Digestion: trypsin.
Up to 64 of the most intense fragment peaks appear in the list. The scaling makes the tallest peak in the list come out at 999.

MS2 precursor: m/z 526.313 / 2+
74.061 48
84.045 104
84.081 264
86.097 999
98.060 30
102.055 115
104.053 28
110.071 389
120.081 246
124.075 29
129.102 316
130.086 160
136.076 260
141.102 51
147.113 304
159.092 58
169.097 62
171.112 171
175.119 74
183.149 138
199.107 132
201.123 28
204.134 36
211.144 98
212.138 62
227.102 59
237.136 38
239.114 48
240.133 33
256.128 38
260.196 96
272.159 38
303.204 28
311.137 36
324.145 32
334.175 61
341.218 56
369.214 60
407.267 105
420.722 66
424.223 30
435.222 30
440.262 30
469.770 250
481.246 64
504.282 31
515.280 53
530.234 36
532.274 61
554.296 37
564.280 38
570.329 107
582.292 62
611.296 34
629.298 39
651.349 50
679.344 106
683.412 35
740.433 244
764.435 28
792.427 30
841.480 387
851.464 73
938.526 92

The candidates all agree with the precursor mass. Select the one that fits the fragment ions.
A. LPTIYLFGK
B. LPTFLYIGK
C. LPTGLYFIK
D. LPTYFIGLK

C (LPTGLYFIK).

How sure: 99%
Assignments: 74.061 is immonium T, 84.081 is immonium K-NH3, 86.097 is immonium L/I, 120.081 is immonium F, 129.102 is y1-H2O, 130.086 is y1-NH3, 136.076 is immonium Y, 147.113 is y1, 171.112 is internal GL, 183.149 is a2, 199.107 is internal PT, 211.144 is b2, 256.128 is internal PTG, 260.196 is y2, 272.159 is internal TGL, 311.137 is internal YF, 334.175 is internal GLY, 341.218 is a4, 369.214 is b4, 407.267 is y3, 424.223 is internal LYF, 435.222 is internal TGLY, 469.770 is y8^2, 481.246 is internal GLYF, 532.274 is internal PTGLY, 570.329 is y4, 679.344 is internal PTGLYF, 683.412 is y5, 740.433 is y6, 764.435 is a7, 792.427 is b7, 841.480 is y7, 938.526 is y8